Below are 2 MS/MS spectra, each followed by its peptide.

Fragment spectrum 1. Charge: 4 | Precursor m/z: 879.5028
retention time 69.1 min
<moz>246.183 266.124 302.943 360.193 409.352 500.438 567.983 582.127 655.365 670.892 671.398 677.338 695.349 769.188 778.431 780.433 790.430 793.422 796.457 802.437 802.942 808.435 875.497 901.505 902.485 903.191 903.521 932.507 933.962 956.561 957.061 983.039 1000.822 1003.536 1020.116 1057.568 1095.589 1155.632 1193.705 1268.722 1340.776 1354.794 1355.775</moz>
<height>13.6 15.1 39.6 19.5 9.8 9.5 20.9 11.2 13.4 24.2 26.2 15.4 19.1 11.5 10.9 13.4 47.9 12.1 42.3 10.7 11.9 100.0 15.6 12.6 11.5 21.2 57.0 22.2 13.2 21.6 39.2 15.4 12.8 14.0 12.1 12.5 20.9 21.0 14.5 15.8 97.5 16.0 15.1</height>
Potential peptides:
1. HQQTVTIPPKSSLSVPYVIVPLKTGLQEVEVK (prob. 0.90)
Molecular formula: C161H268N40O47
Source protein: Complement C3 (C3, P01024)
Organism: Homo sapiens
Order not fixed by the main ion series: H1-Q2, Q3-T6, P8-V15, P16-Y17, V18-V20, P21-T24, G25-E30, V31-K32
Peak assignments: y2 (246.183), b2 (266.124), int. VPY (360.193), y12++ (670.892), y12++ 13C (671.398), b6-H2O (677.338), b6 (695.349), a7 (780.433), b7-H2O (790.430), b15++ (802.437), b15++ 13C (802.942), b7 (808.435), y8 (901.505), y25+++ (903.191), y25+++ 13C (903.521), b17++ (932.507), y17++ (956.561), y17++ 13C (957.061), y12 (1340.776)

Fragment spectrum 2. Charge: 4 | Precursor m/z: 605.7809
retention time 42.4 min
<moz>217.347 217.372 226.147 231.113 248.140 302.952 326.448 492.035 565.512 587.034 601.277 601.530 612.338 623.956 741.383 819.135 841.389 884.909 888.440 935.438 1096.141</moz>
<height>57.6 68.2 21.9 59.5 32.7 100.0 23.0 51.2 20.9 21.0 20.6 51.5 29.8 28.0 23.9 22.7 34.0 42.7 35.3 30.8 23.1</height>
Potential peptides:
1. QFTSSTSYNRGDSTFESKSYK (prob. 0.90)
Molecular formula: C104H154N28O39
Source protein: Fibrinogen alpha chain (FGA, P02671)
Organism: Homo sapiens
Order not fixed by the main ion series: Q1-S5, Y8-T14, S17-K21
Peak assignments: a2 (248.140), parent-H2O++++ (601.277), parent-NH3++++ (601.530), y5 (612.338), y16+++ (623.956), y6 (741.383), y14++ (841.389), y15++ (884.909), y7 (888.440), y16++ (935.438)

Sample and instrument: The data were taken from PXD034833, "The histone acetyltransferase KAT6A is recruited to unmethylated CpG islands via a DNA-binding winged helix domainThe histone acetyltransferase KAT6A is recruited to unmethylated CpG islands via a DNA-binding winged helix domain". The sample material stems from Homo sapiens. The sample: strain: HEK293; material: cells; extract: FLAG immunoprecipitation. Cleavage enzyme: trypsin. Instrument = Q Exactive HF; fragmentation = HCD.